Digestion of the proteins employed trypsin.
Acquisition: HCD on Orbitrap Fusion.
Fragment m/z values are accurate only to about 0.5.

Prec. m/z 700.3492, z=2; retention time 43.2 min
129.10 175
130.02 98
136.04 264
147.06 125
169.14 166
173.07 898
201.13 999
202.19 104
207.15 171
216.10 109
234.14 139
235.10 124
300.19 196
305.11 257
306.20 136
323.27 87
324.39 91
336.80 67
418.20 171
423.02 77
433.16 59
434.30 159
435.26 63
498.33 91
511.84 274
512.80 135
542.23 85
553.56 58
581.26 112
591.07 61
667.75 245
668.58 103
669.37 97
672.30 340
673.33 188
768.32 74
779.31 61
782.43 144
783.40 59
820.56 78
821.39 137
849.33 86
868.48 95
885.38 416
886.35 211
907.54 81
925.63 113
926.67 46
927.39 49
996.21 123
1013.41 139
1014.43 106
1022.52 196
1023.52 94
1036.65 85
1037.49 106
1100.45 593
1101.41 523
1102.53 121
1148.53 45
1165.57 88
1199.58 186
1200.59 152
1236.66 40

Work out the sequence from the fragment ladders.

The 2+ precursor at m/z 700.3492 corresponds to a neutral mass of 1398.684 Da.

Stepping through the y ions from the C-terminus, beginning from water plus a proton (19.018):
y1 147.06: +128.04 = K/Q
y2 234.14: +87.08 = S
y3 305.11: +70.97 = A
y4 418.20: +113.09 = L/I
y5 581.26: +163.06 = Y
y7 782.43: +201.17 = a mass that would fit N + S
y8 885.38: +102.95 = C
y9 1013.41: +128.03 = K/Q
y10 1100.45: +87.04 = S
y11 1199.58: +99.13 = V
MH+ exceeds the last y ion by 200.11, corresponding to a mass that would fit A + E, or C + P, or L/I + S, or T + V

b series | from N-terminus | start H+ (1.007):
b2 201.13: +200.12 = a mass that would fit A + E, or C + P, or L/I + S, or T + V
b3 300.19: +99.06 = V

From these steps alone: <200.12>VS(K/Q)C<201.17>YLAS(K/Q). L is written for L/I.

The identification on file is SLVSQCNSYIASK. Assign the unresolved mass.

SL weighs 200.116, for the gap of 200.12.
NS weighs 201.075, for the gap of 201.17.
Whole peptide: calculated 1398.681 Da, measured 1398.684.

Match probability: 0.99
Peak identities:
* 201.13 = b2
* 173.07 = a2
* 1100.45 = y10
* 1101.41 = y10 M+1
* 885.38 = y8
* 136.04 = imm. Y
* 305.11 = y3
* 886.35 = y8 M+1
* 300.19 = b3
* 1199.58 = y11
* 129.10 = y1-H2O
* 418.20 = y4
* 1200.59 = y11 M+1
* 782.43 = y7
* 1013.41 = y9
* 234.14 = y2
* 147.06 = y1
* 581.26 = y5
* 216.10 = y2-H2O
* 1014.43 = y9 M+1
* 498.33 = b5-NH3 or y9-H2O 2+
* 783.40 = y7 M+1
* 1148.53 = b11-H2O
* 1236.66 = b12-NH3